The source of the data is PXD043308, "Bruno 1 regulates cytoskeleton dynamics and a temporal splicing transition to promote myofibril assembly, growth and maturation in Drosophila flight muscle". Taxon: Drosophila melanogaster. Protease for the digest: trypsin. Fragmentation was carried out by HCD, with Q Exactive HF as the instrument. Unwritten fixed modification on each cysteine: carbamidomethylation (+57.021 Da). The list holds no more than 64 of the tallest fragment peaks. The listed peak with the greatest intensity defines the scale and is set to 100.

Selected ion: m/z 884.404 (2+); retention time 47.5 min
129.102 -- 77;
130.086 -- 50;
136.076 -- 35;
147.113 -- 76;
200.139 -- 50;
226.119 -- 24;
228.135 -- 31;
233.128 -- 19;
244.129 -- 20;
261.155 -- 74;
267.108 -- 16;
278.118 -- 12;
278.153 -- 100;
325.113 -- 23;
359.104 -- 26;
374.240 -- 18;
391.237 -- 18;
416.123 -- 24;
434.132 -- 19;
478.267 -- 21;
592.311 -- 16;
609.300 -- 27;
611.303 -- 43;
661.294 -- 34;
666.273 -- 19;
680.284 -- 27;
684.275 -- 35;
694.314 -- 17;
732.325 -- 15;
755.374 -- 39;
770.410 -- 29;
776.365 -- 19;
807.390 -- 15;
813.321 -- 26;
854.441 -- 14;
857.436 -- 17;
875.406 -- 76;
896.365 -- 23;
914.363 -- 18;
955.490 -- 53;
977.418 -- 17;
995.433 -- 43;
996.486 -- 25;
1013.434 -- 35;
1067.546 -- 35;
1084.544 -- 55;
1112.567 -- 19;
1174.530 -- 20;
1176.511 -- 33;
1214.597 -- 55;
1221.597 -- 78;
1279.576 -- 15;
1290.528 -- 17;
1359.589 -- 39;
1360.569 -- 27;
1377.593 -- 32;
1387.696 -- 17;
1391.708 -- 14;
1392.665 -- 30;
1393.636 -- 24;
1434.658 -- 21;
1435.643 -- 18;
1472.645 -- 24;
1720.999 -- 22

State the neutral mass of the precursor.
Evaluating 2 × (m/z − 1.00728) gives 1766.793 Da.

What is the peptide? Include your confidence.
{"ESCGIHETVYNSIMK": "99%"}

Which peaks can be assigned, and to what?
* 147.113 = y1
* 278.153 = y2
* 391.237 = y3
* 478.267 = y4
* 592.311 = y5
* 755.374 = y6
* 854.441 = y7
* 955.490 = y8
* 1084.544 = y9
* 1221.597 = y10
* 611.303 = y10++
* 1391.708 = y12
* 776.365 = y13++
* 434.132 = b4
* 684.275 = b6
* 813.321 = b7
* 914.363 = b8
* 1013.434 = b9
* 1176.511 = b10
* 1290.528 = b11
* 1377.593 = b12
* 129.102 = y1-H2O
* 130.086 = y1-NH3
* 359.104 = b3-H2O
* 416.123 = b4-H2O
* 666.273 = b6-H2O
* 896.365 = b8-H2O
* 995.433 = b9-H2O
* 1360.569 = b12-NH3
* 680.284 = b12-H2O++
* 1472.645 = b13-H2O
* 875.406 = parent-H2O++
* 267.108 = int. HE
* 136.076 = immonium Y